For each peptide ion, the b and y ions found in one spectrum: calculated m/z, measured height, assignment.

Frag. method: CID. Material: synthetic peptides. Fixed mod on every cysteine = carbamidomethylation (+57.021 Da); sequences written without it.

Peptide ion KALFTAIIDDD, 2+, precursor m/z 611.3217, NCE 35
745.461: 100% = b7 | 858.545: 68% = b8 | 477.183: 55% = y4 | 544.803: 42% = b10(2+) | 364.099: 21% = y3 |
973.572: 20% = b9 | 590.267: 19% = y5 | 632.377: 17% = b6 | 460.292: 16% = b4 | 762.352: 13% = y7 |
249.072: 12% = y2 | 561.340: 12% = b5 | 661.304: 8% = y6 | 909.420: 8% = y8 | 429.776: 6% = b8(2+) |
313.223: 4% = b3 | 1088.599: 4% = b10 | 487.289: 3% = b9(2+) | 373.234: 2% = b7(2+) | 1022.504: 2% = y9

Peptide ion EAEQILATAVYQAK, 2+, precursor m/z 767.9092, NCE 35
964.546: 100% = y9 | 851.462: 85% = y8 | 780.425: 64% = y7 | 509.272: 56% = y4 | 679.377: 44% = y6 |
608.340: 40% = y5 | 1026.547: 30% = b10 | 684.356: 29% = b6 | 571.272: 26% = b5 | 755.393: 25% = b7 |
1077.630: 20% = y10 | 856.441: 17% = b8 | 927.478: 15% = b9 | 1189.610: 13% = b11 | 346.208: 10% = y3 |
667.869: 10% = y12(2+) | 1205.689: 6% = y11 | 1317.668: 6% = b12 | 1388.706: 6% = b13 | 458.188: 4% = b4 |
330.130: 3% = b3 | 603.348: 2% = y11(2+) | 482.777: 1% = y9(2+)

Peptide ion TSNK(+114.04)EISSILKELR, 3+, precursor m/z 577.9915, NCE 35
772.444: 100% = y12(2+) | 715.422: 84% = y11(2+) | 288.203: 76% = y2 | 545.341: 71% = y4 | 529.832: 55% = y9(2+) |
658.425: 55% = y5 | 594.353: 53% = y10(2+) | 473.290: 36% = y8(2+) | 722.886: 35% = b12(2+) | 417.246: 28% = y3 |
815.960: 16% = y13(2+) | 429.774: 15% = y7(2+) | 787.394: 13% = b6 | 945.573: 13% = y8 | 329.716: 12% = y5(2+) |
771.509: 12% = y6 | 674.310: 11% = b5 | 386.258: 8% = y6(2+) | 858.541: 7% = y7 | 1187.699: 7% = y10 |
189.087: 6% = b2 | 961.458: 6% = b8 | 175.119: 5% = y1 | 481.233: 5% = b8(2+) | 779.428: 5% = b13(2+) |
1074.543: 5% = b9 | 537.775: 4% = b9(2+) | 874.427: 4% = b7 | 1058.657: 4% = y9 | 273.174: 2% = y4(2+) |
303.130: 1% = b3 | 394.201: 1% = b6(2+) | 437.717: 1% = b7(2+)

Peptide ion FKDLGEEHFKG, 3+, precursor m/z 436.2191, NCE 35
516.243: 100% = y9(2+) | 458.730: 49% = y8(2+) | 580.291: 29% = y10(2+) | 276.171: 23% = b2 | 803.368: 20% = y7 |
402.188: 19% = y7(2+) | 351.203: 16% = y3 | 309.156: 15% = y5(2+) | 478.727: 15% = b8(2+) | 488.262: 13% = y4 |
617.304: 13% = y5 | 391.198: 12% = b3 | 244.634: 11% = y4(2+) | 373.677: 10% = y6(2+) | 690.346: 10% = b6 |
561.303: 9% = b5 | 204.134: 6% = y2 | 616.309: 6% = b10(2+) | 552.261: 5% = b9(2+) | 746.347: 5% = y6 |
345.676: 4% = b6(2+) | 410.198: 4% = b7(2+) | 819.388: 3% = b7 | 504.282: 2% = b4 | 956.447: 2% = b8 |
281.155: 1% = b5(2+) | 916.452: 1% = y8

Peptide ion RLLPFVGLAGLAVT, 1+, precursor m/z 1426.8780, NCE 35
1307.820: 100% = b13 | 1208.751: 35% = b12 | 1137.714: 11% = b11 | 967.609: 10% = b9 | 1024.630: 9% = b10 |
896.572: 7% = b8 | 783.488: 6% = b7 | 627.398: 4% = b5 | 1157.693: 4% = y12 | 726.466: 3% = b6 |
1044.609: 3% = y11 | 947.556: 1% = y10

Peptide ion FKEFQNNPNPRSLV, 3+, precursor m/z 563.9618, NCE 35
391.730: 100% = y7(2+) | 571.356: 66% = y5 | 552.282: 56% = b4 | 786.900: 40% = b13(2+) | 908.426: 31% = b7 |
782.452: 24% = y7 | 505.773: 17% = y9(2+) | 454.717: 11% = b7(2+) | 448.751: 9% = y8(2+) | 680.340: 7% = b5 |
685.399: 7% = y6 | 896.495: 7% = y8 | 707.857: 5% = y12(2+) | 231.170: 4% = y2 | 276.171: 4% = b2 |
286.182: 4% = y5(2+) | 503.243: 4% = b8(2+) | 643.336: 4% = y11(2+) | 686.841: 4% = b11(2+) | 730.357: 4% = b12(2+) |
397.695: 3% = b6(2+) | 405.213: 3% = b3 | 474.303: 3% = y4 | 794.383: 3% = b6 | 343.203: 2% = y6(2+) |
771.905: 2% = y13(2+) | 1010.538: 2% = y9 | 318.202: 1% = y3 | 340.674: 1% = b5(2+)

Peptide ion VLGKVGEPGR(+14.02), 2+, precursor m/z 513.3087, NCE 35
529.273: 100% = y5 | 628.341: 92% = y6 | 407.233: 76% = y8(2+) | 497.345: 51% = b5 | 343.209: 50% = y3 |
398.276: 26% = b4 | 683.409: 26% = b7 | 813.458: 26% = y8 | 463.775: 20% = y9(2+) | 378.722: 13% = y7(2+) |
472.251: 8% = y4 | 213.160: 5% = b2 | 554.366: 4% = b6 | 189.135: 3% = y1 | 270.181: 3% = b3 |
756.436: 2% = y7 | 837.483: 2% = b9

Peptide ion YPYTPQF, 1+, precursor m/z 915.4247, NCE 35
391.198: 100% = y3 | 525.234: 71% = b4 | 750.346: 27% = b6 | 492.245: 24% = y4 | 752.361: 13% = y6 |
424.187: 6% = b3 | 622.287: 3% = b5 | 655.309: 3% = y5 | 261.123: 2% = b2 | 294.145: 2% = y2

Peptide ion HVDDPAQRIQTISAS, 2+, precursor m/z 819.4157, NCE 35
687.860: 100% = b12(2+) | 1171.643: 90% = y11 | 766.894: 61% = b14(2+) | 467.188: 57% = b4 | 731.376: 52% = b13(2+) |
631.318: 34% = b11(2+) | 1401.697: 26% = y13 | 1160.581: 16% = b10 | 763.337: 14% = b7 | 1286.670: 14% = y12 |
1032.522: 12% = b9 | 580.794: 8% = b10(2+) | 875.495: 6% = y8 | 352.162: 5% = b3 | 701.352: 4% = y13(2+) |
919.438: 4% = b8 | 237.135: 3% = b2 | 478.251: 3% = y5 | 516.765: 3% = b9(2+) | 586.325: 3% = y11(2+) |
606.309: 3% = y6 | 635.278: 3% = b6 | 1500.765: 3% = y14 | 460.223: 2% = b8(2+) | 537.799: 2% = y10(2+) |
1074.590: 2% = y10 | 1261.628: 2% = b11 | 1374.712: 2% = b12 | 377.203: 1% = y4 | 502.280: 1% = y9(2+) |
564.241: 1% = b5 | 1003.553: 1% = y9

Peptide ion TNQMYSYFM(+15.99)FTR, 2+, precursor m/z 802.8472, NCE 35
967.434: 100% = y7 | 1130.498: 76% = y8 | 717.339: 54% = y5 | 695.302: 43% = y10(2+) | 880.402: 33% = y6 |
638.260: 31% = b5 | 1261.538: 29% = y9 | 570.270: 25% = y4 | 475.197: 23% = b4 | 344.156: 19% = b3 |
423.235: 18% = y3 | 888.356: 12% = b7 | 1182.459: 10% = b9 | 725.292: 9% = b6 | 1389.597: 8% = y10 |
1430.576: 8% = b11 | 1035.424: 7% = b8 | 1329.528: 6% = b10 | 276.167: 5% = y2 | 752.323: 5% = y11(2+) |
484.221: 3% = y7(2+) | 440.705: 2% = y6(2+) | 565.752: 2% = y8(2+) | 631.273: 2% = y9(2+)

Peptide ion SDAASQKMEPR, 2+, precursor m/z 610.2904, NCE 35
509.261: 100% = y9(2+) | 948.409: 81% = b9 | 272.172: 79% = y2 | 532.255: 31% = y4 | 875.440: 21% = y7 |
660.350: 19% = y5 | 566.774: 12% = y10(2+) | 819.367: 12% = b8 | 401.214: 10% = y3 | 473.742: 10% = y8(2+) |
523.235: 10% = b10(2+) | 788.408: 10% = y6 | 274.103: 9% = b3 | 438.224: 7% = y7(2+) | 560.231: 7% = b6 |
946.477: 5% = y8 | 203.066: 3% = b2 | 345.140: 3% = b4 | 688.326: 3% = b7 | 175.119: 2% = y1 |
432.173: 2% = b5

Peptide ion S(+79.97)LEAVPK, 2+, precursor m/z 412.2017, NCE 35
244.166: 100% = y2 | 580.238: 57% = b5 | 543.314: 30% = y5 | 343.234: 16% = y3 | 281.090: 14% = b2 |
481.169: 10% = b4 | 147.113: 6% = y1 | 677.291: 4% = b6 | 272.160: 3% = y5(2+) | 656.398: 2% = y6

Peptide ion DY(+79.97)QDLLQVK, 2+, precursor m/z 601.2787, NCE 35
487.122: 100% = b3 | 715.233: 85% = b5 | 843.493: 54% = y7 | 359.064: 40% = b2 | 374.240: 39% = y3 |
828.318: 35% = b6 | 1055.444: 30% = b8 | 246.181: 19% = y2 | 956.376: 19% = b7 | 543.765: 5% = y8(2+)

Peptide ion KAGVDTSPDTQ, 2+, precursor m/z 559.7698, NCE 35
659.336: 100% = b7 | 972.463: 92% = b10 | 460.204: 79% = y4 | 871.416: 46% = b9 | 547.236: 35% = y5 |
572.304: 28% = b6 | 356.229: 21% = b4 | 763.310: 21% = y7 | 248.124: 20% = y2 | 471.256: 15% = b5 |
486.735: 15% = b10(2+) | 648.284: 11% = y6 | 756.389: 5% = b8 | 919.400: 4% = y9 | 200.139: 1% = b2 |
363.151: 1% = y3 | 436.211: 1% = b9(2+) | 862.379: 1% = y8